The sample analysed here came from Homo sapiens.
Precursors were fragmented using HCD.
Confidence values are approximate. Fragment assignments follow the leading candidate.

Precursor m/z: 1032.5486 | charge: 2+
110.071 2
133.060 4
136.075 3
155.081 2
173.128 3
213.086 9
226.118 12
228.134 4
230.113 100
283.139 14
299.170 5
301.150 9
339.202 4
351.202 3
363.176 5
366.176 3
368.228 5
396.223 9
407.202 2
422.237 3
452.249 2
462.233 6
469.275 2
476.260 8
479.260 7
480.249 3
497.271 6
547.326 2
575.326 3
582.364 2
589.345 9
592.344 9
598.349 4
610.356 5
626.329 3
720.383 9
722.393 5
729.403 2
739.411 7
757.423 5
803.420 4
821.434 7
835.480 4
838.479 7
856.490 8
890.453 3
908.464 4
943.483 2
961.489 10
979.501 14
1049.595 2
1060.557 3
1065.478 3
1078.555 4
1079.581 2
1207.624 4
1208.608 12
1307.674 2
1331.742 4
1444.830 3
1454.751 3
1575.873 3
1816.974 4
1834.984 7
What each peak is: 133.060 = y1 +N, 230.113 = y2 +P, 301.150 = y3 +A, 1208.608 = y11, 1307.674 = y12 +V, 1454.751 = y13 +F, 155.081 = b2 +GP, 283.139 = b3 +Q, 396.223 = b4 +L, 497.271 = b5 +T, 610.356 = b6 +L, 757.423 = b7 +F, 856.490 = b8 +V, 1331.742 = b12, 1444.830 = b13 +L, 1575.873 = b14 +M, 1834.984 = b17 +TSA, 213.086 = y2-NH3, 479.260 = b5-H2O, 480.249 = b5-NH3, 592.344 = b6-H2O, 739.411 = b7-H2O, 838.479 = b8-H2O, 1816.974 = b17-H2O, 368.228 = a4, 469.275 = a5, 226.118 = PQ internal, 339.202 = PQL internal, 363.176 = PQH internal, 476.260 = PQHI internal, 589.345 = PQHIL internal, 720.383 = PQHILM internal, 110.071 = imm H
Candidate peptides:
1. GPQLTLFVPQHILMTSAPN | almost certain, 99%
Chemical formula: C94H150N24O26S
Explained intensity: 71%
Bond coverage: 13 of 18
Protein match: Beta-galactosidase (GLB1, P16278)
Order not fixed by the main ion series: G1-P2, P9-I12, T15-S16